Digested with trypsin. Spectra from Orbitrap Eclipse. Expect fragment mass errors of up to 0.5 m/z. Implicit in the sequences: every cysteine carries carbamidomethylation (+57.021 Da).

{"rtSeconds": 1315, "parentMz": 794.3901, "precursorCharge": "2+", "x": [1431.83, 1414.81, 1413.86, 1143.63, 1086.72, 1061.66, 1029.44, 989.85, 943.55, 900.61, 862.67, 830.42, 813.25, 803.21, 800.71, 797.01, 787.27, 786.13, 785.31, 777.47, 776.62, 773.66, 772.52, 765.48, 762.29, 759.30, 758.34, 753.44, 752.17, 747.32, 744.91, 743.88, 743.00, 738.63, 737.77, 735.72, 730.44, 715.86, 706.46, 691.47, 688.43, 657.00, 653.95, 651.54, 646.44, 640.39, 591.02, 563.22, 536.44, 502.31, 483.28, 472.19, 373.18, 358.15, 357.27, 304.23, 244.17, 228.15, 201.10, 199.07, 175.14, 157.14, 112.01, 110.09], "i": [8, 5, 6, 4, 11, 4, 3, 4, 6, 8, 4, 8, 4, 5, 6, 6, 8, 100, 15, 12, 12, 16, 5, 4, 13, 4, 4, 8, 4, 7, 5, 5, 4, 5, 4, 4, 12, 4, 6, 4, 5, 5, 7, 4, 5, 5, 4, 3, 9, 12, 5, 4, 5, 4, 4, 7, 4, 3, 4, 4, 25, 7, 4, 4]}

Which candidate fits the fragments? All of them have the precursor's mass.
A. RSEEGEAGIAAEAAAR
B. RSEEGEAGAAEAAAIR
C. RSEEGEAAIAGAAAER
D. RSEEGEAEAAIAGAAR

RSEEGEAAIAGAAAER, listed as C. Matched b and y ion counts: 14 for A, 13 for B, 18 for C and 13 for D.

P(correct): 99%
Labelled peaks:
ion	m/z
y(1)	175.14
p-H2O(2+)	785.31
b(4)	502.31
y(12)	1086.72
b(11)(2+)	536.44
y(10)	900.61
b(8)	830.42
y(15)	1431.83
y(2)	304.23
y(1)-H2O	157.14
b(9)	943.55
b(6)	688.43
b(3)	373.18
b(2)	244.17
y(3)-H2O	357.27